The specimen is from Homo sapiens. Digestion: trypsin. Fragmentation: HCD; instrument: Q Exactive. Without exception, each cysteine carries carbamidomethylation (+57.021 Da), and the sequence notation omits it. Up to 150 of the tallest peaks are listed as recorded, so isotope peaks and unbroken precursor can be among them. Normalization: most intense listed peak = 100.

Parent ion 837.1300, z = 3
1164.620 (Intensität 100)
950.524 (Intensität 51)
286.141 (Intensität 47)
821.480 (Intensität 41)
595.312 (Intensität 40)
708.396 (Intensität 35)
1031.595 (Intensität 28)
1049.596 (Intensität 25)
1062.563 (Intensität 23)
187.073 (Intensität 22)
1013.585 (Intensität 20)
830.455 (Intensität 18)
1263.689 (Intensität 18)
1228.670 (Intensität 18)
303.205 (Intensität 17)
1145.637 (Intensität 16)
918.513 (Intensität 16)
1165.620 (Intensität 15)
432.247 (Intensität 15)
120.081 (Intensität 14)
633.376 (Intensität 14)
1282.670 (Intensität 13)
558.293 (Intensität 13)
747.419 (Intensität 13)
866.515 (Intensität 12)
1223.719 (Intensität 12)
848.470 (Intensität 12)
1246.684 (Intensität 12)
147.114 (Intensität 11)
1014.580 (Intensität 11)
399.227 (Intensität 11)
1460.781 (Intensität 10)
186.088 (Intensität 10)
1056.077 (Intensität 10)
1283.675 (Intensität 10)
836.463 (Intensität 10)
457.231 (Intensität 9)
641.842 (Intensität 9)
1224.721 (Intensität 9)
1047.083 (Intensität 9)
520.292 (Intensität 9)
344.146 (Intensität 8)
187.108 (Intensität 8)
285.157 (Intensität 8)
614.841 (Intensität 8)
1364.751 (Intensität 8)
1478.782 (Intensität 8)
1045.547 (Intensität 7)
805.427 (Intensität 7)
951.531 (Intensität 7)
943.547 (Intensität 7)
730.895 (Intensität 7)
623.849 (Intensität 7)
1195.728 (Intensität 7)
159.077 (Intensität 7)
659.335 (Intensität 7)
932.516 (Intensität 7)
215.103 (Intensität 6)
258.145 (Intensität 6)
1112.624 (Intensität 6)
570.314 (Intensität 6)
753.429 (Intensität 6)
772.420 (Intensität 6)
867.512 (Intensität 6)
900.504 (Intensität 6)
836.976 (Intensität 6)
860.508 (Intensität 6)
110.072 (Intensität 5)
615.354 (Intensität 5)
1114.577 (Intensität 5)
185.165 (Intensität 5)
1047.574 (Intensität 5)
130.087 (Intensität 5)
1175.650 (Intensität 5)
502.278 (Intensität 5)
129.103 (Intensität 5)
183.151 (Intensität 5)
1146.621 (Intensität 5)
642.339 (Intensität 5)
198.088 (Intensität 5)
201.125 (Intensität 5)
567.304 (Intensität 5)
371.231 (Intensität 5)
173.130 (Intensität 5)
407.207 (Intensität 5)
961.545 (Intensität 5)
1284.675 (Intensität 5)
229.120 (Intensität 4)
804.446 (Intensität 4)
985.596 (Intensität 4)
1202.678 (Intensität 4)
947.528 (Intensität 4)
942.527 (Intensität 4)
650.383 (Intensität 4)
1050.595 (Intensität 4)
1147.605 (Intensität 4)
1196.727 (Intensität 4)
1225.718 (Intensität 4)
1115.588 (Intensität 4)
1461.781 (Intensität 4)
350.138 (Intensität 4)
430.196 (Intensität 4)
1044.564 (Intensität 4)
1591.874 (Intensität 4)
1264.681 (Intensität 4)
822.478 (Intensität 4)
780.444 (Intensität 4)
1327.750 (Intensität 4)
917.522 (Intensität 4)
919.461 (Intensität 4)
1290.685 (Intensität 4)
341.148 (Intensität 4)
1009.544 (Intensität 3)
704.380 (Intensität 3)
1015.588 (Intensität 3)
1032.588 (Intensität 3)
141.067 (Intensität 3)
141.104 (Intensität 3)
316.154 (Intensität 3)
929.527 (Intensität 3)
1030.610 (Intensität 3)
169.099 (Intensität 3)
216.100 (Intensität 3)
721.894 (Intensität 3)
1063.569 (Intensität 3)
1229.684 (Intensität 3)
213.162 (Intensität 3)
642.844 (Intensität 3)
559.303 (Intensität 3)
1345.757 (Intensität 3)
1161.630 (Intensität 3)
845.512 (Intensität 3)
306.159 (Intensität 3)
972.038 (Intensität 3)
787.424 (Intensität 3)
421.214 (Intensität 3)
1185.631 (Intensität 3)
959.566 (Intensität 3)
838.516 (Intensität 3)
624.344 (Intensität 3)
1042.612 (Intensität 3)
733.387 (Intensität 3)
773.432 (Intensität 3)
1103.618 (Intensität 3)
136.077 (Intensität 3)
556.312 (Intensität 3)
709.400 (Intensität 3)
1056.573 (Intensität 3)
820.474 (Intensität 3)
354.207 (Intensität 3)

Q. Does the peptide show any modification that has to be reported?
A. Yes, list deamidation on Q2.

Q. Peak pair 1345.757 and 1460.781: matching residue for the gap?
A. Between the peaks lies a gap of 115.024, matching aspartate (D), for which the residue mass is 115.027.

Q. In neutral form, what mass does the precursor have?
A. 2508.368 Da, which is the difference m/z − 1.00728 multiplied by 3.

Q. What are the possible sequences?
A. GQ[+0.9840]VLPAHTLLNTVDVELIYEGVK
Certainty: 98%

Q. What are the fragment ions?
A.
  110.072 imm(H)
  129.103 y1-H2O
  130.087 y1-NH3
  136.077 imm(Y)
  141.104 int PA-CO
  147.114 y1
  159.077 a2
  169.099 int PA
  173.130 int TV-CO
  185.165 int VL-CO
  187.073 b2
  187.108 int VD-CO
  198.088 int NT-H2O
  201.125 int TV
  213.162 int VL
  215.103 int VD
  216.100 int NT
  229.120 int Q[+0.9840]V
  258.145 a3
  286.141 b3
  303.205 y3
  306.159 int PAH
  316.154 int TVD
  344.146 int DVE
  350.138 int YEG
  371.231 a4
  399.227 b4
  407.207 int PAHT
  430.196 int NTVD
  432.247 y4
  457.231 int DVEL
  520.292 int PAHTL
  595.312 y5
  614.841 b12-H2O++
  623.849 b12++
  633.376 int PAHTLL
  704.380 b7
  708.396 y6
  709.400 y6 M+1
  721.894 b14-H2O++
  730.895 b14++
  804.446 y7-NH3
  805.427 b8
  821.480 y7
  822.478 y7 M+1
  900.504 b9-H2O
  918.513 b9
  932.516 y8-H2O
  950.524 y8
  951.531 y8 M+1
  972.038 y17++
  1013.585 b10-H2O
  1014.580 b10-H2O M+1
  1015.588 b10-H2O M+2
  1031.595 b10
  1047.083 y19-H2O++
  1049.596 y9
  1050.595 y9 M+1
  1056.077 y19++
  1056.573 y19++ M+1
  1103.618 y20-H2O++
  1112.624 y20++
  1145.637 b11
  1146.621 y10-H2O
  1147.605 y10-NH3
  1164.620 y10
  1165.620 y10 M+1
  1228.670 b12-H2O
  1229.684 b12-H2O M+1
  1246.684 b12
  1263.689 y11
  1327.750 b13-H2O
  1345.757 b13
  1364.751 y12
  1460.781 b14
  1461.781 b14 M+1
  1478.782 y13
  1591.874 y14

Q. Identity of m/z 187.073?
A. The peak at m/z 187.073 comes from b2, that is, the first 2 residues (GQ), charge 1+.

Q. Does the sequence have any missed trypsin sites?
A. None present.

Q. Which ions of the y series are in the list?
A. y1, y3, y4, y5, y6, y7, y8, y9, y10, y11, y12, y13, y14, y17, y19 and y20.

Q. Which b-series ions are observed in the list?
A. b2, b3, b4, b7, b8, b9, b10, b11, b12, b13 and b14.